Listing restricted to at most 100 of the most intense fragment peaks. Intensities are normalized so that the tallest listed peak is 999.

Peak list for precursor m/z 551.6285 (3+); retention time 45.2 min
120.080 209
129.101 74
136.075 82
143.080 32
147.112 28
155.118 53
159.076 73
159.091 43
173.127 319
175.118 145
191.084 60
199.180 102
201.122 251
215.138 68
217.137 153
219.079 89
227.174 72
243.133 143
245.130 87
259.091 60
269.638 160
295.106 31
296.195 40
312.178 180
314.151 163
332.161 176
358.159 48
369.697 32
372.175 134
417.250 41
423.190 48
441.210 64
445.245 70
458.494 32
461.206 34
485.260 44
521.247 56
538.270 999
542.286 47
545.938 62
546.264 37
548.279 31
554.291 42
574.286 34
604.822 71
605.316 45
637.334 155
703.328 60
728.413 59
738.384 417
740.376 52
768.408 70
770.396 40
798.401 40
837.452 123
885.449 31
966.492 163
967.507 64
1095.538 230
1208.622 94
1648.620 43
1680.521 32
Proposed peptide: LSMIIEEVTVPEHR (prob. 99%)
Mods: none; Formula: C72H121N19O23S; Error: +2.0 ppm; Explained intensity: 77%; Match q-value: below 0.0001; Source protein: Condensin complex subunit capg-1 (capg-1, G5EFJ4); Organism: Caenorhabditis elegans; Observed mass: 1651.864 Da
Peak labels: 173.127 -> a2, 175.118 -> y1, 191.084 -> int(SM-CO), 199.180 -> int(II-CO), 201.122 -> b2, 215.138 -> int(IE-CO), 217.137 -> int(MI-CO), 219.079 -> int(SM), 227.174 -> int(II), 243.133 -> int(IE), 245.130 -> int(MI), 259.091 -> int(EE), 269.638 -> y4++, 312.178 -> y2, 314.151 -> b3-H2O, 332.161 -> b3, 358.159 -> int(EEV), 369.697 -> y6++, 372.175 -> int(IEE), 417.250 -> a4, 445.245 -> b4, 485.260 -> int(IIEE), 521.247 -> y4-NH3, 538.270 -> y4, 548.279 -> y9++, 604.822 -> y10++, 637.334 -> y5, 738.384 -> y6, 770.396 -> y13++, 798.401 -> b7-H2O, 837.452 -> y7, 966.492 -> y8, 1095.538 -> y9, 1208.622 -> y10

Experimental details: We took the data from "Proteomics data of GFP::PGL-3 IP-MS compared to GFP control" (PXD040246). The sample was obtained from Caenorhabditis elegans. Peptides were produced with trypsin as the protease. Measured on Orbitrap Exploris 480 (HCD).